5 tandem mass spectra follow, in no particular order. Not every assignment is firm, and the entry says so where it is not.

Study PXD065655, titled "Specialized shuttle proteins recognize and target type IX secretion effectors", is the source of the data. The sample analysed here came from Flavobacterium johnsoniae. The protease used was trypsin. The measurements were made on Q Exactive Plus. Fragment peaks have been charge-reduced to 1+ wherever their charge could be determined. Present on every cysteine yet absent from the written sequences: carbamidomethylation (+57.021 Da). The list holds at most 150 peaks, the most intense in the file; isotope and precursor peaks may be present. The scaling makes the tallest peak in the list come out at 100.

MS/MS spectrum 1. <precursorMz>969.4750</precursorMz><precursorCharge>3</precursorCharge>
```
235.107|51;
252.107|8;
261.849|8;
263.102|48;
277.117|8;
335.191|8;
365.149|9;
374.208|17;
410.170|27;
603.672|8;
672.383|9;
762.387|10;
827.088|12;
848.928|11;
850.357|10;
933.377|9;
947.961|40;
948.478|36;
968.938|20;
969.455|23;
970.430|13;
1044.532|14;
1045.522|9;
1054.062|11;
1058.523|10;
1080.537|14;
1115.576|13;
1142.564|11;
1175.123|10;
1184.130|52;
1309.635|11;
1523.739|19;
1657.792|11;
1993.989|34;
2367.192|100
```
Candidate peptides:
#1 DFFEPYLVHSFTIGHAGSDISHLTSK picked at isotope +1, probability 90%
Calculated mass: 2904.4083 Da
Explained intensity: 66%
Bonds covered: 11 of 25
Residues whose order the peaks leave open: D1-F2, P5-Y6, H9-F11, T12-I13, G14-H15, G17-L23, T24-K26
Assigned peaks: 235.11 (a2), 263.10 (b2), 277.12 (internal FE), 335.19 (y3), 374.21 (internal PYL), 410.17 (b3), 762.39 (y15^2), 947.96 (y18^2), 1044.53 (y10), 1045.52 (y20-NH3^2), 1054.06 (y20^2), 1115.58 (y11), 1175.12 (y22-H2O^2), 1184.13 (y22^2), 1309.64 (y13), 1993.99 (y19), 2367.19 (y22)

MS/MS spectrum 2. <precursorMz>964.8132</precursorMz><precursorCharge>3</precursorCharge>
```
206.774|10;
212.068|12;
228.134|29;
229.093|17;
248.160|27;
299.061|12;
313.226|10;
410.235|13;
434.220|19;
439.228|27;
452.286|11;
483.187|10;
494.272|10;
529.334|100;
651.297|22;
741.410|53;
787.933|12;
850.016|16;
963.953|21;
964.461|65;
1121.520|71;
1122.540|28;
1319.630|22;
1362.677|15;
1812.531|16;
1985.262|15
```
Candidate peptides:
#1 NNPLKPDEFYTPILQGCYPDPAITK picked at isotope +1, probability 90%
Calculated mass: 2890.4211 Da
Explained intensity: 53%
Bonds covered: 8 of 24
Residues whose order the peaks leave open: P3-L4, K5-T11, P12-I13, L14-Q15, G16-Y18, P19-D20, P21-I23, T24-K25
Assigned peaks: 212.07 (b2-NH3), 229.09 (b2), 248.16 (y2), 439.23 (b4), 452.29 (internal PILQ), 529.33 (y5), 741.41 (y7), 1121.52 (y10), 1319.63 (b11), 1362.68 (y12)

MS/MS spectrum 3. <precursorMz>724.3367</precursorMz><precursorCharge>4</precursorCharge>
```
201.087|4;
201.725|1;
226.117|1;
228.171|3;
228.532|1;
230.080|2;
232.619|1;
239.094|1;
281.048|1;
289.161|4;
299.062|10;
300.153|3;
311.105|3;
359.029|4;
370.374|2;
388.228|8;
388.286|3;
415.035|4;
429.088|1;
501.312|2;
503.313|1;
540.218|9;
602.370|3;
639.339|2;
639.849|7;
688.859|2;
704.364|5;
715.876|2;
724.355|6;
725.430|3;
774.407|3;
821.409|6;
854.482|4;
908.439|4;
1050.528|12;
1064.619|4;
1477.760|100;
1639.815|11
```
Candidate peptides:
#1 YM[Oxidation]QTPQENASGYDQNSPIN[Deamidated]HVDKLK, probability 80%
#2 anything else, probability 20%
Assigned peaks: 311.11 (b2), 388.29 (y3), 503.31 (y4), 540.22 (b4), 688.86 (y12-NH3^2), 854.48 (y7), 908.44 (y16^2), 1064.62 (y9)

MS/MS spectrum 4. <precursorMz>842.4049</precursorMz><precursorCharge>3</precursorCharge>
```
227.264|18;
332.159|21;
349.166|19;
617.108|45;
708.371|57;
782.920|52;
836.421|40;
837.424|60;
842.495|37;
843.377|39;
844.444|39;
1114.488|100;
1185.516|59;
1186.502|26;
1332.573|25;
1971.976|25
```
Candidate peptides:
#1 YSVPLSQTFAVFADM[Dioxidation]GAGFQTQK, probability 40%
#2 anything else, probability 60%
Assigned peaks: 332.16 (b3-H2O), 708.37 (y6), 836.42 (y8), 1114.49 (y10), 1185.52 (y11), 1332.57 (y12)

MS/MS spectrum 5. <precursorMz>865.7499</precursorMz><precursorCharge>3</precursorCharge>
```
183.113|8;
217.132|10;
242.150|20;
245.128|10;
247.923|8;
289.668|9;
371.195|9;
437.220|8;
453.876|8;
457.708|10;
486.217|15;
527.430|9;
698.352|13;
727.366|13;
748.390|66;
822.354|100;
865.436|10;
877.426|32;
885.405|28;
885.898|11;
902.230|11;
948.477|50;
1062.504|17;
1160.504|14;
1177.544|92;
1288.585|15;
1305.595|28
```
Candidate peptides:
#1 LQEADAVVGPFYQN[Deamidated]NAESTANSLR, probability 70%
#2 LQEADAVVGPFYQNN[Deamidated]AESTANSLR, probability 20%
Assigned peaks for the leading candidate: 217.13 (internal PF-CO), 242.15 (b2), 245.13 (internal PF), 371.20 (b3), 727.37 (b7), 748.39 (y7), 877.43 (y8), 885.41 (y16^2), 885.90 (y16^2 M+1), 948.48 (y9), 1062.50 (y10), 1160.50 (y11-NH3), 1177.54 (y11), 1288.59 (y12-NH3), 1305.60 (y12)